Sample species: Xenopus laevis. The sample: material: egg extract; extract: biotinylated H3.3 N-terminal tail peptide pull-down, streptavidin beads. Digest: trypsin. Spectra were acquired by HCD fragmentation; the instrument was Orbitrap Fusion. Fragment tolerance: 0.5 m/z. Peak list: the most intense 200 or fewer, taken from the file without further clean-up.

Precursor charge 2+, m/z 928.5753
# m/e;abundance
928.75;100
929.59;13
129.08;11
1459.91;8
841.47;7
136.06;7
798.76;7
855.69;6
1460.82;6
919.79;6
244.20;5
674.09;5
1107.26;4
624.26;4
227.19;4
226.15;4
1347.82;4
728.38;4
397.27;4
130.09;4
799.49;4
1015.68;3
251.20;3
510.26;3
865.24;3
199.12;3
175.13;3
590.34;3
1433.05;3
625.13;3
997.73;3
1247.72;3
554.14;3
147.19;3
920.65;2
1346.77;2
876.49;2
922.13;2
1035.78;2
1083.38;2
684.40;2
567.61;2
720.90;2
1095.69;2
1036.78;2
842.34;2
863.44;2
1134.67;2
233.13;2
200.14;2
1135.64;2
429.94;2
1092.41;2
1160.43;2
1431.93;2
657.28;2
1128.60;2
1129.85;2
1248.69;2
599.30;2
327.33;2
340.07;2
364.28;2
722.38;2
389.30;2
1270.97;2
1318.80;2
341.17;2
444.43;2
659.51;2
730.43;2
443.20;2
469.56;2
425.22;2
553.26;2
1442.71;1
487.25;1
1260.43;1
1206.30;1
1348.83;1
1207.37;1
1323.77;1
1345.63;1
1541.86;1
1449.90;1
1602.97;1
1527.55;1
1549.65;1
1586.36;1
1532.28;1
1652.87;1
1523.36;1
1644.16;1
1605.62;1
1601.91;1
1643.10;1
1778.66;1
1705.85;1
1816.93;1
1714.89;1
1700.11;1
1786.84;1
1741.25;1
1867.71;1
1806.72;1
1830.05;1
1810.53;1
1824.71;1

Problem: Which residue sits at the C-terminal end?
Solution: Lysine (K).

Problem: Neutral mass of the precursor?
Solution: The neutral mass is 1855.136 Da, from (m/z − 1.00728) × 2.

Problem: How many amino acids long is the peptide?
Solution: Its length is 16 residues.

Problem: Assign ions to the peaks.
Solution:
147.19 → y1 +K
397.27 → y3 +HL
510.26 → y4 +L
722.38 → y6 +LV
1015.68 → y9 +PPV
1128.60 → y10 +L
1700.11 → y15
599.30 → b5
728.38 → b6 +E
841.47 → b7 +L
1134.67 → b10 +PPV
1247.72 → b11 +L
1346.77 → b12 +V
674.09 → b12²⁺
1459.91 → b13 +L
730.43 → b13²⁺
855.69 → b15²⁺ +HL
129.08 → a1
1318.80 → a12
1431.93 → a13
919.79 → prec-H2O²⁺
842.34 → b7+i
1248.69 → b11+i
1460.82 → b13+i

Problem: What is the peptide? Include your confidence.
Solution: RVTLEELPPVLVLHLK (secure)